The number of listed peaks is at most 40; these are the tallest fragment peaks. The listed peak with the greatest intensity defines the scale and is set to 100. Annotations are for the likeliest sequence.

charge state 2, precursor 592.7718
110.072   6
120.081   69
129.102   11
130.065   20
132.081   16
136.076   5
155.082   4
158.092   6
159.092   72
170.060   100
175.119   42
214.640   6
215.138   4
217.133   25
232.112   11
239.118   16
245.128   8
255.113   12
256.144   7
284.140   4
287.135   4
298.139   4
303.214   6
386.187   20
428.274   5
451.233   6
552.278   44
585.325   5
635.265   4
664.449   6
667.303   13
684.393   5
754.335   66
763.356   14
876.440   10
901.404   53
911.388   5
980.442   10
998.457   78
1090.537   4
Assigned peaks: [(175.119, "y1+ +R"), (451.233, "y3+ +FE"), (552.278, "y4+ +T"), (667.303, "y5+ +D"), (754.335, "y6+ +S"), (901.404, "y7+ +F"), (998.457, "y8+ +P"), (284.140, "b2+ +WP"), (158.092, "y1-NH3+"), (287.135, "y2-NH3+"), (980.442, "y8-H2O+"), (256.144, "a2+"), (217.133, "int PF-CO"), (245.128, "int PF"), (120.081, "F immonium"), (159.092, "W immonium")]
Candidates, best first:
- WPFSDTFER 99%
Calculated mass: 1183.5298 Da
Precursor mass error: -0.7 ppm
Intensity explained: 63%
Bonds covered: 7 of 8
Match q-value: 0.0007
Source protein: DENN domain-containing protein Crag isoform X1 (LOC118274167, A0A9R0DBY9)
Location: 310-318
Protein's organism: Spodoptera frugiperda
Neutral mass: 1183.529 Da
Residues the ladder does not order: F7-E8

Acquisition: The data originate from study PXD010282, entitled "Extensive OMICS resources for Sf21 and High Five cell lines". Organisms in this study: Spodoptera frugiperda and Trichoplusia ni. Recorded for this sample: strain: Sf21; material: cells; extract: tryptic peptides, high pH reversed-phase prefractionated; method: MaxQuant Andromeda peak list, HCD FTMS. Protease for the digest: trypsin. Peaks come from MaxQuant's processed lists, in which most multiply charged fragments are given as 1+.